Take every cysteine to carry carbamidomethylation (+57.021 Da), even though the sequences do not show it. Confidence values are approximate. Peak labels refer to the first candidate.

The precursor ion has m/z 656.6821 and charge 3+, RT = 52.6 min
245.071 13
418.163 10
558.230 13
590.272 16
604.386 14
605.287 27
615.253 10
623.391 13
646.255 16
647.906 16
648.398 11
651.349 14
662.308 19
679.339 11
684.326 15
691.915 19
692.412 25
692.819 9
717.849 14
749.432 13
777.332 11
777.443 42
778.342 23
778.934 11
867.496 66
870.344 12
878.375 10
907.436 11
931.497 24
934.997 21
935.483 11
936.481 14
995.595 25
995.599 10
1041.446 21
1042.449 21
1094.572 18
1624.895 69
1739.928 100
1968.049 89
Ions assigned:
  867.496 y8+
  995.599 y9+
  604.386 y11++
  647.906 y12++
  777.443 y15++
  1624.895 y16+
  1739.928 y17+
  934.997 y18++
  1968.049 prec+
Top candidate: VEDAGDSSVLKPGQIISPR (prob. 0.90)
PTMs: none
Molecular formula: C84H142N24O30
Theoretical neutral mass: 1967.0324 Da
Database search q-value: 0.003
Protein's organism: Flavobacterium johnsoniae
Peptide ends: one end was not made by the enzyme

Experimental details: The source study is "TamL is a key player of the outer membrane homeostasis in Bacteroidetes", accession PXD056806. Derived from Flavobacterium johnsoniae. Proteins were subjected to digestion with trypsin. Analysis was carried out on timsTOF Pro.